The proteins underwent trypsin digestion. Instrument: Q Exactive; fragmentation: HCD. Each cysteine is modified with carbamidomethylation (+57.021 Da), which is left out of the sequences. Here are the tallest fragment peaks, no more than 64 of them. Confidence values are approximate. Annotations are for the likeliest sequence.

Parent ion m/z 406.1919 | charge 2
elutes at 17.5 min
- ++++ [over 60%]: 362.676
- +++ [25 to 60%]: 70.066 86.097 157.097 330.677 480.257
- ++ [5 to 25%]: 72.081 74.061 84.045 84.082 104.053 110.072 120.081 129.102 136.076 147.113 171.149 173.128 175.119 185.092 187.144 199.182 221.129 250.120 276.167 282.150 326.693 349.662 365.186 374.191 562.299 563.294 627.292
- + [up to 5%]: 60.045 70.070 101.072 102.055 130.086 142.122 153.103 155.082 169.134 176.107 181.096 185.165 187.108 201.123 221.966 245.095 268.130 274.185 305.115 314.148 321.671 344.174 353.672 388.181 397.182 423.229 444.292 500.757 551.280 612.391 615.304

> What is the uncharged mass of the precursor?
810.369 Da, calculated as (m/z − 1.00728) × 2.

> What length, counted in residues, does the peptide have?
The peptide has 7 residues.

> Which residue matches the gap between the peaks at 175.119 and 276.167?
Gap: 101.048 | Match: threonine (T) | Residue mass: 101.048

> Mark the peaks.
[(175.119, "y1"), (276.167, "y2"), (480.257, "y4"), (627.292, "y5"), (314.148, "y5++"), (362.676, "y6++"), (185.092, "b2"), (563.294, "y5-CH4SO"), (282.150, "y5-CH4SO++"), (330.677, "y6-CH4SO++"), (353.672, "y6-H2O++"), (268.130, "b3-CH4SO"), (60.045, "a1"), (157.097, "a2"), (374.191, "prec-CH4SO++"), (245.095, "int. PM[Oxidation]"), (70.066, "imm. P"), (74.061, "imm. T"), (104.053, "imm. M"), (120.081, "imm. F")]

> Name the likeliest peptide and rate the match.
SPM[Oxidation]GFTR
Certainty: almost certain